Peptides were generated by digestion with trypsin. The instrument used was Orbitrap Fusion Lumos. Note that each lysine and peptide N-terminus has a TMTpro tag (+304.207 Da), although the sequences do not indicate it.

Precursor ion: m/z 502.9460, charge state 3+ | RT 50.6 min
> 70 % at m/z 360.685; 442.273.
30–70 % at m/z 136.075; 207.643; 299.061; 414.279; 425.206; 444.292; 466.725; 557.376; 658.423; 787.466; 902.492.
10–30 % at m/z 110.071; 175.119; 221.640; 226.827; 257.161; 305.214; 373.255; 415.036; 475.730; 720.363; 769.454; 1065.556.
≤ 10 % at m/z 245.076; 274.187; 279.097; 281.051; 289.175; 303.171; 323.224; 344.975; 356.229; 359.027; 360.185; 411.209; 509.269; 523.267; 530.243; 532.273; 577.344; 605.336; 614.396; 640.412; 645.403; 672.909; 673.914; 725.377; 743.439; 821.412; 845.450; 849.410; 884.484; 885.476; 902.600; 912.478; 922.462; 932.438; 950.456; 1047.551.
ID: HYDETLAVVR
Posterior probability: 99%
Alternative assignments: none
Mods: only the fixed ones; Chemical formula: C61[13C]7H108N16[15N]2O20; Explained intensity: 82%; Bond coverage: 9 of 9; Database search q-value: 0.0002; Residues the ladder does not order: none
Assignments: 442.27 (b1), 360.69 (b3^2), 136.08 (immonium Y), 444.29 (y4), 557.38 (y5), 658.42 (y6), 466.73 (b5-H2O^2), 902.49 (y8), 414.28 (a1), 425.21 (b4^2), 787.47 (y7), 221.64 (b1^2), 175.12 (y1), 257.16 (y2-NH3), 1065.56 (y9), 475.73 (b5^2), 373.26 (y3), 305.21 (cleaved tag), 110.07 (immonium H), 769.45 (y7-H2O), 720.36 (b3), 279.10 (internal YD), 303.17 (b2^2), 605.34 (b2), 274.19 (y2), 356.23 (y3-NH3), 245.08 (internal DE), 884.48 (y8-H2O), 523.27 (b6-H2O^2), 849.41 (b4), 640.41 (y6-H2O), 577.34 (a2), 821.41 (a4), 532.27 (b6^2), 932.44 (b5-H2O), 1047.55 (y9-H2O), 950.46 (b5), 922.46 (a5)